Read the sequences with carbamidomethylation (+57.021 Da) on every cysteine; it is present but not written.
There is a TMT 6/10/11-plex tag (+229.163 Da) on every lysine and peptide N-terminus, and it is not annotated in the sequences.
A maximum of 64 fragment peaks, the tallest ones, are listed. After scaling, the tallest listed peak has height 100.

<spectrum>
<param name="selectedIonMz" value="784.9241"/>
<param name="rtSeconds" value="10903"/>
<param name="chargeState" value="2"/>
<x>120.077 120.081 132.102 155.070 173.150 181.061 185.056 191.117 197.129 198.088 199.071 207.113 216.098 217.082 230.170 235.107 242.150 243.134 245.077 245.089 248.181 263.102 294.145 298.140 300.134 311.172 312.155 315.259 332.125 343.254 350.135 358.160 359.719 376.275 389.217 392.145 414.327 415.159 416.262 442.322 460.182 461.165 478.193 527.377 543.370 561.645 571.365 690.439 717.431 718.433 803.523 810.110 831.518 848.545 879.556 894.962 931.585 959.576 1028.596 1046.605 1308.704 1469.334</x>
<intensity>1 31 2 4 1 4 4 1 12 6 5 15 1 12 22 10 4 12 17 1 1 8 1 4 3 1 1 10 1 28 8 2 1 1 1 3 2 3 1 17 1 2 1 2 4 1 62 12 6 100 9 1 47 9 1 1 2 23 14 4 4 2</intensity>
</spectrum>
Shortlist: {"IVEFLQSFDEI": "99%"}
Modifications: only the fixed ones | Calculated mass: 1567.8337 Da | Error: -0.0 ppm | Explained intensity: 86% | Source protein: Sarcoplasmic/endoplasmic reticulum calcium ATPase 2 (ATP2A2, P16615) | Position in protein: 686-696 | Neutral mass: 1567.834 Da | Order not fixed by the main ion series: F8-D9
Annotated peaks: b4 (718.433), b3 (571.365), b5 (831.518), Imm-F (120.081), b1 (343.254), b6 (959.576), cleaved tag (230.170), b2 (442.322), int DE (245.077), int SF-CO (207.113), b7-H2O (1028.596), y2-H2O (243.134), a4 (690.439), int DE-CO (217.082), int SF (235.107), a1 (315.259), a5 (803.523), int FD (263.102), int SFD (350.135), int QS-H2O (198.088), b7 (1046.605), b9 (1308.704), int LQ (242.150), a3 (543.370), int FDE (392.145), y3-H2O (358.160), y1 (132.102), a2 (414.327), a6 (931.585), int SFD-H2O (332.125), int QS (216.098), int QSFD (478.193), int FLQ (389.217)

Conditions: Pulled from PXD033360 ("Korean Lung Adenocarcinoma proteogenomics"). The analysed material came from Homo sapiens. Peptides were produced with trypsin as the protease. Fragment spectra were generated by HCD and measured on Q Exactive.